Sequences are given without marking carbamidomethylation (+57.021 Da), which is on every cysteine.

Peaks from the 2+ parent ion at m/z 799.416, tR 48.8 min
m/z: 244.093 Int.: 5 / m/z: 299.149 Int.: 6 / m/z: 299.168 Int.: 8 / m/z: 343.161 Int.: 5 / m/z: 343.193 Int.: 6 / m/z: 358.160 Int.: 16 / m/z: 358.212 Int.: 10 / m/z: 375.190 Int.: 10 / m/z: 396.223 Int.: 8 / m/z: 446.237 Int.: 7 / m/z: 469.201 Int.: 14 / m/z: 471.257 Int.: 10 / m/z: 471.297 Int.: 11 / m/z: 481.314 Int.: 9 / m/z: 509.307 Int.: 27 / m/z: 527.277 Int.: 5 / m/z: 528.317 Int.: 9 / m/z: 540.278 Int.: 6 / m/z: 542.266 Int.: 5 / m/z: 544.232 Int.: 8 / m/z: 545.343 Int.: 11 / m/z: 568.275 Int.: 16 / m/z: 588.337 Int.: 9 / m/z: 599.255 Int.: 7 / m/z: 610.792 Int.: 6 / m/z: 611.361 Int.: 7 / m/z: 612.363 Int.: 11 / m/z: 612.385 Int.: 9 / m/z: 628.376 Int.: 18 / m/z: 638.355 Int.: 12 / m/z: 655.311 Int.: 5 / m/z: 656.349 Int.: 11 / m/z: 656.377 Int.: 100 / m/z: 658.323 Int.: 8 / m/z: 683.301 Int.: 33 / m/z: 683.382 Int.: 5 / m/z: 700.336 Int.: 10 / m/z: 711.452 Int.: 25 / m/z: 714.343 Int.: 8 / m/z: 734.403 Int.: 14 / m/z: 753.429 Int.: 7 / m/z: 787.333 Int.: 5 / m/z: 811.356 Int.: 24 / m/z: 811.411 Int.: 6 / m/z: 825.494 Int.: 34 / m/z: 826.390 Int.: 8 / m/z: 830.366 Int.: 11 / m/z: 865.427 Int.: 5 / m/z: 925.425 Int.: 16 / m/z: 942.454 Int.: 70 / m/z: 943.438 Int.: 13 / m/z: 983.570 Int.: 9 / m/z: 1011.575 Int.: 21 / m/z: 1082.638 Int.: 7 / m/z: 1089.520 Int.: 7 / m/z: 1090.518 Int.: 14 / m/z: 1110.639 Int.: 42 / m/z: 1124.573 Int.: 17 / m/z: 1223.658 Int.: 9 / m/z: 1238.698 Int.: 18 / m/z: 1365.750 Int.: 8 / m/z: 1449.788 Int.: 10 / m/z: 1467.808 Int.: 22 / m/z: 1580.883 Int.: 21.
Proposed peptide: LGQPLFPGENAVDQL (prob. 99%)
Modifications: none | Share of listed intensity explained: 38% | Backbone bonds with an ion: 7 of 14 | Residues the ladder does not order: L1-Q3, G8-A11, D13-L15
Peak annotations:
656.377 → b6
942.454 → y9
509.307 → b5
1124.573 → b11
925.425 → y9-17
568.275 → int. PGENAV
358.160 → y3-17
469.201 → int. PGENA
358.212 → int. PLF
375.190 → y3
481.314 → a5
396.223 → b4
299.168 → b3
1089.520 → y10
753.429 → b7
343.161 → int. VDQ
527.277 → y5-18
Probably mixed in: ARVTALVNWVQQTL/2 at m/z 799.96, with y5 588.337, b6 612.385, b7 711.452, b8 825.494, b9 1011.575, b10 1110.639, b11 1238.698, b13 1467.808

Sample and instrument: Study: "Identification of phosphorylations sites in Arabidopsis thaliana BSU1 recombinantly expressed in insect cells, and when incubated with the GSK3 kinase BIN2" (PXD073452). The biological source of the sample is Arabidopsis thaliana. The proteins underwent chymotrypsin digestion.